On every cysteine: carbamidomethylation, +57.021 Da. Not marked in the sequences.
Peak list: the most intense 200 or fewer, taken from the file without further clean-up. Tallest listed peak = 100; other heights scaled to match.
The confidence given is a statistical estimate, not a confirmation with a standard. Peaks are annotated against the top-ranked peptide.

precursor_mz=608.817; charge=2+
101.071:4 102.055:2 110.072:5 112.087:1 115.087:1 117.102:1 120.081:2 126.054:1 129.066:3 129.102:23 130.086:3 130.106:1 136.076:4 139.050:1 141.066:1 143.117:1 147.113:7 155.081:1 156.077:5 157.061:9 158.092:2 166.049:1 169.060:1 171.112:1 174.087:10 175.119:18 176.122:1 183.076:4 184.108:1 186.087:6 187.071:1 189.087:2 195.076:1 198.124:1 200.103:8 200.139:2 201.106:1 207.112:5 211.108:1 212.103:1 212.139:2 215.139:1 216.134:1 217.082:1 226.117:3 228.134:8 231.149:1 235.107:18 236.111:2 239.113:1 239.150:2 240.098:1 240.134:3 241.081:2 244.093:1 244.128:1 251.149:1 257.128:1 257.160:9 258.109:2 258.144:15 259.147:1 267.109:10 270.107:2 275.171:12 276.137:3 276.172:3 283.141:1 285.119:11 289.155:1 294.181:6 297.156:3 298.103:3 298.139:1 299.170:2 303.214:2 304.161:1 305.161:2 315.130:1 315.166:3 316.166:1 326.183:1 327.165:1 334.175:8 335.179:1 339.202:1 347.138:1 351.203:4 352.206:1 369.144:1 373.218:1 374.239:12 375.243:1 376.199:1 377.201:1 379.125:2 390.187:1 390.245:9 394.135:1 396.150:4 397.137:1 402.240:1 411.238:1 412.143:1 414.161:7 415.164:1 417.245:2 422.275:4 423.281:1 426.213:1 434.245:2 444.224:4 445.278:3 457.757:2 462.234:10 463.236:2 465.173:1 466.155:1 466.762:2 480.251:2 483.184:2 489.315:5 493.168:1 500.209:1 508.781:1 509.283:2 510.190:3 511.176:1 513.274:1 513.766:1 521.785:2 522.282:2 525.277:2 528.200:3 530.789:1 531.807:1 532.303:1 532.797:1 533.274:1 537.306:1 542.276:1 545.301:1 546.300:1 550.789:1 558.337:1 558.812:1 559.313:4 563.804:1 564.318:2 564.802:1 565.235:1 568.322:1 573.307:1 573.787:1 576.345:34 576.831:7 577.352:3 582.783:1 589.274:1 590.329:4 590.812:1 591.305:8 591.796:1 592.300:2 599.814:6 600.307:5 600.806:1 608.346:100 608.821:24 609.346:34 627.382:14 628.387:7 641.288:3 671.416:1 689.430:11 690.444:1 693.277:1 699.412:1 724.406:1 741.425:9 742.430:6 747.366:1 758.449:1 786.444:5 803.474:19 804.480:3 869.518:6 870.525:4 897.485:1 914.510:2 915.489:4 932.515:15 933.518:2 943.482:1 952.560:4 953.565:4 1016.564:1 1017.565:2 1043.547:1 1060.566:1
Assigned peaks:
- y_5, 576.345
- precursor(2+), 608.821
- y_7, 803.474
- y_1, 175.119
- y_8, 932.515
- y_6, 689.430
- b_3, 285.119
- b_3-H2O, 267.109
- y_3, 390.245
- b_2, 157.061
- b_4, 414.161
- precursor-H2O(2+), 599.814
- y_7-NH3, 786.444
- y_4, 489.315
- precursor-NH3(2+), 600.307
- immonium Q, 101.071
- y_8-NH3, 915.489
- b_4-H2O, 396.150
- a_2, 129.066
- b_6, 641.288
- int. NIS, 315.166
- b_5-H2O, 510.190
- y_5 13C, 577.352
- int. NIS-H2O, 297.156
- b_5, 528.200
- y_7 13C, 804.480
- y_9-H2O(2+), 521.785
- y_9-H2O(2+) 13C, 522.282
- y_8 13C, 933.518
- y_8-H2O, 914.510
- y_8(2+), 466.762
- y_2, 303.214
- y_1-NH3, 158.092
- y_8-H2O(2+), 457.757
- immonium E, 102.055
- b_4-NH3, 397.137
- b_2-H2O, 139.050
- y_10-NH3(2+), 550.789
- y_9(2+), 530.789
- a_5, 500.209
- y_7(2+), 402.240
- int. NIS 13C, 316.166
- immonium R-NH3, 112.087
- y_1 13C, 176.122
- b_5-NH3, 511.176
- precursor-NH3(2+) 13C, 600.806
- y_5-H2O, 558.337
- int. GQE, 315.130
- y_3-NH3, 373.218
- y_9, 1060.566
- b_4 13C, 415.164
- y_9-NH3, 1043.547
- y_6-H2O, 671.416
Candidate: [Formyl]-AGQENISVSKR (leaning)

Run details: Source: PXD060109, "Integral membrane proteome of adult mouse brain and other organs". Species of origin: Mus musculus. Sample details: genotype: wild type; material: forebrain; extract: integral membrane fraction (carbonate-extracted); time: adult. Proteolysis was carried out with trypsin.